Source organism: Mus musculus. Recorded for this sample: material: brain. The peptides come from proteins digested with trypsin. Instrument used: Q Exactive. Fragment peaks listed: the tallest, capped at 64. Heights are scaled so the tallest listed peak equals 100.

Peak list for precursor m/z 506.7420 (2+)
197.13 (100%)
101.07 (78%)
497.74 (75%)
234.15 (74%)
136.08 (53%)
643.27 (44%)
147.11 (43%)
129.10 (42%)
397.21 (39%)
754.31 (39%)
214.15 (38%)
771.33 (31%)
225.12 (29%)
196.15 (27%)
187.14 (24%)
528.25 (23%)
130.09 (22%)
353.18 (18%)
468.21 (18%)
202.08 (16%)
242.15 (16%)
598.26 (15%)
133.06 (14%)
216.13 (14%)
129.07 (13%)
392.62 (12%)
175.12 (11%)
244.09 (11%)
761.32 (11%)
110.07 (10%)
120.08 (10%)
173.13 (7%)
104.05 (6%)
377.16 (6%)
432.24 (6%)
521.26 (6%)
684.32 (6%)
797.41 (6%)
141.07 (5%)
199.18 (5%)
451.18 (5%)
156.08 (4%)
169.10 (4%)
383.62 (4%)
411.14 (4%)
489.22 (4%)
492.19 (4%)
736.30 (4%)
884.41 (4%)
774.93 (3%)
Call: QLQDMYSK
Certainty: very high
PTMs: none; Calculated monoisotopic mass: 1011.4695 Da; Share of listed intensity explained: 70%; Bond coverage: 6 of 7; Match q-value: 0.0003; Source protein: Potassium voltage-gated channel subfamily B member 1 (Kcnb1, Q03717); Location: 528-535; Species: Mus musculus; Measured neutral mass: 1011.469 Da; Peptide ends: one end was not made by the enzyme; Residues the ladder does not order: Q1-L2
Fragment matches:
101.07  a1
104.05  imm(M)
129.10  y1-H2O
130.09  y1-NH3
136.08  imm(Y)
147.11  y1
214.15  a2
216.13  y2-H2O
225.12  b2-NH3
234.15  y2
242.15  b2
244.09  int(QD)
353.18  b3-NH3
377.16  y6-H2O++
397.21  y3
468.21  b4-NH3
497.74  prec-H2O++
528.25  y4
598.26  b5-H2O
643.27  y5
754.31  y6-NH3
761.32  b6-H2O
771.33  y6